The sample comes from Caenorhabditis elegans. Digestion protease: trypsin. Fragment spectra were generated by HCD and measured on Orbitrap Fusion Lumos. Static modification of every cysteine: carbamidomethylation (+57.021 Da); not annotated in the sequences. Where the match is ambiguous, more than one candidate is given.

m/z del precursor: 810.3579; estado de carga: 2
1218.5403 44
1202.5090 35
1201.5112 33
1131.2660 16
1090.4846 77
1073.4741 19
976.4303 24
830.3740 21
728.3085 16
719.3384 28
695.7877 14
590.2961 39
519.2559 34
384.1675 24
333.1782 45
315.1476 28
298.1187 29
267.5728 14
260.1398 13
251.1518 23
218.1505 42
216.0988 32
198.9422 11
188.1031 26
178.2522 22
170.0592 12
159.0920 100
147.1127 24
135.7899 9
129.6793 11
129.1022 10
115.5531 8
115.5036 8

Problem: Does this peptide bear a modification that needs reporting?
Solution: No modifications to list.

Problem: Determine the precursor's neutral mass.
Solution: By the relation M = (m/z − 1.00728) × 2, M is 1618.701 Da.

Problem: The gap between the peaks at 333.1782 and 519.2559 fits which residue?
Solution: The observed gap, 186.0777, agrees with the residue mass of tryptophan (W), 186.0793.

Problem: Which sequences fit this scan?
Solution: NTWQNEQEAWDAK, probability 99%

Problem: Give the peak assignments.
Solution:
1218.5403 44 y10
1202.5090 35 y10-NH3 iso1
1201.5112 33 y10-NH3
1131.2660 16 n/a
1090.4846 77 y9
1073.4741 19 n/a
976.4303 24 y8
830.3740 21 y7-NH3
728.3085 16 n/a
719.3384 28 y6
695.7877 14 n/a
590.2961 39 y5
519.2559 34 y4
384.1675 24 b3-H2O
333.1782 45 y3
315.1476 28 int(WQ)
298.1187 29 n/a
267.5728 14 n/a
260.1398 13 n/a
251.1518 23 n/a
218.1505 42 y2
216.0988 32 b2
198.9422 11 n/a
188.1031 26 a2
178.2522 22 n/a
170.0592 12 n/a
159.0920 100 Imm-W
147.1127 24 y1
135.7899 9 n/a
129.6793 11 n/a
129.1022 10 y1-H2O
115.5531 8 n/a
115.5036 8 n/a

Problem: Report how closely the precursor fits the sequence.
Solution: Error in ppm: 0.0 (calculated m/z 810.3579).